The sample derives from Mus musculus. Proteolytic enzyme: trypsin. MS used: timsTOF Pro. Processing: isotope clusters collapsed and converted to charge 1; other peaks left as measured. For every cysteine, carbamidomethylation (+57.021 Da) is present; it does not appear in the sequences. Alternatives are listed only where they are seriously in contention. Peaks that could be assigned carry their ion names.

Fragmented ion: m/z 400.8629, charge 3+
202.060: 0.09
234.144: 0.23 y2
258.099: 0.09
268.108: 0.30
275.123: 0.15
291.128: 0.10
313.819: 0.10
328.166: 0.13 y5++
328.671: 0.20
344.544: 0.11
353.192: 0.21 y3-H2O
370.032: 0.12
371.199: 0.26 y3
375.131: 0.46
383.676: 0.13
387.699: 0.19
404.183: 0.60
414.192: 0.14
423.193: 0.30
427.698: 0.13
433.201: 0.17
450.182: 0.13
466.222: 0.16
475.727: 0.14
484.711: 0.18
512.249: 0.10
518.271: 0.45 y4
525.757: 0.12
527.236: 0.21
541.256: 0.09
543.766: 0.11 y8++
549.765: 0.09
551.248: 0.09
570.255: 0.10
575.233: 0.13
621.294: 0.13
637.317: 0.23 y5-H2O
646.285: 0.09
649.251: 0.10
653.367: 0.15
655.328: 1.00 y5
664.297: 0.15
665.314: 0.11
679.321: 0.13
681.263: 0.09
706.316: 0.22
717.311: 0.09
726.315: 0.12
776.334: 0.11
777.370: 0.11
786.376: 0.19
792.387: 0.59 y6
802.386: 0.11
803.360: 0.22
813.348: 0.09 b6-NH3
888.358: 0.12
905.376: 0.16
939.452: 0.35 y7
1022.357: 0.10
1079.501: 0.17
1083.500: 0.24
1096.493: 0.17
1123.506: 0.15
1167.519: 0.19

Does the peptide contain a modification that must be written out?
None to report.

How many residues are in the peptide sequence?
It has 9 residues.

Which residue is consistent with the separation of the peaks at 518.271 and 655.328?
Delta = 137.057; match: histidine (H) (residue mass 137.059).

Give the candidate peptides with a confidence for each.
NFFHHFHSK 0.99

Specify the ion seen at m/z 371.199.
That's y3 at m/z 371.199, in other words the last 3 residues (HSK), charge 1+.

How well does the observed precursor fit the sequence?
Taking 400.8614 as the calculated m/z, the error equals +3.7 ppm.

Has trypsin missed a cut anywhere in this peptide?
Count: 0.

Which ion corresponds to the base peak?
You are looking at y5 at m/z 655.328, which corresponds to the last 5 residues (HFHSK), charge 1+.